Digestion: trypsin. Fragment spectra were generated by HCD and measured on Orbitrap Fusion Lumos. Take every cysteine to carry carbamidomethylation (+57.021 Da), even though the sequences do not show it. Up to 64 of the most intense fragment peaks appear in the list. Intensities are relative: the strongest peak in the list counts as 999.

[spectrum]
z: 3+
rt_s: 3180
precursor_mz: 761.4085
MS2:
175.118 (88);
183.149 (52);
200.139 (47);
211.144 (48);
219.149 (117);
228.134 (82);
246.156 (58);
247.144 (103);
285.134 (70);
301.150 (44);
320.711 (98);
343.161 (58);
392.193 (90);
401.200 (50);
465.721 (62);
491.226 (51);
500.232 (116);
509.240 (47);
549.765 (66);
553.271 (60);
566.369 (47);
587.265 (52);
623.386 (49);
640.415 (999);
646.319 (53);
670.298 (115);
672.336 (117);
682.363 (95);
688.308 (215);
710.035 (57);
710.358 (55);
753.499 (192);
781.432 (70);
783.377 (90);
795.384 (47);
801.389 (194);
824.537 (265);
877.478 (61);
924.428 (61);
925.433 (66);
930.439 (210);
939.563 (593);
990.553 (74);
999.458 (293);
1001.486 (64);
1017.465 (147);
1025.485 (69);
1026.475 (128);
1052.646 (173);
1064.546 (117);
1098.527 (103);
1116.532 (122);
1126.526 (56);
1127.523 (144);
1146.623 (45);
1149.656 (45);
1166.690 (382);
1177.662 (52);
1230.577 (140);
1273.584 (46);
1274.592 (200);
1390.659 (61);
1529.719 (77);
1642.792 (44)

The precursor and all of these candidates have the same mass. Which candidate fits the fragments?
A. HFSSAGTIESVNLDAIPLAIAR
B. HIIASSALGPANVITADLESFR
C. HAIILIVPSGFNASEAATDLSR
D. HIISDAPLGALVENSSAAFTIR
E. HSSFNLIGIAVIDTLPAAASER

A, i.e. HFSSAGTIESVNLDAIPLAIAR. b and y ions with a match: 23 for A, 1 for B, 1 for C, 1 for D and 1 for E.

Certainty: high
Marked peaks: y6 (640.415), y9 (939.563), y11 (1166.690), b10-H2O (999.458), y8 (824.537), b7 (688.308), b9 (930.439), b8 (801.389), y7 (753.499), y10 (1052.646), b10 (1017.465), b12 (1230.577), b11 (1116.532), b13²⁺ (672.336), b10-H2O²⁺ (500.232), b7-H2O (670.298), b11-H2O (1098.527), y6²⁺ (320.711), b8-H2O²⁺ (392.193), b8-H2O (783.377), y1 (175.118), int NL (228.134), b15 (1529.719), y20-H2O²⁺ (990.553), b2 (285.134), b11-H2O²⁺ (549.765), b9²⁺ (465.721), y2 (246.156), int NLD (343.161), int IP-CO (183.149), b6 (587.265), b8²⁺ (401.200), y6-NH3 (623.386), int IP (211.144), int NL-CO (200.139), b10²⁺ (509.240), y11-NH3 (1149.656), int SVN (301.150), b16 (1642.792)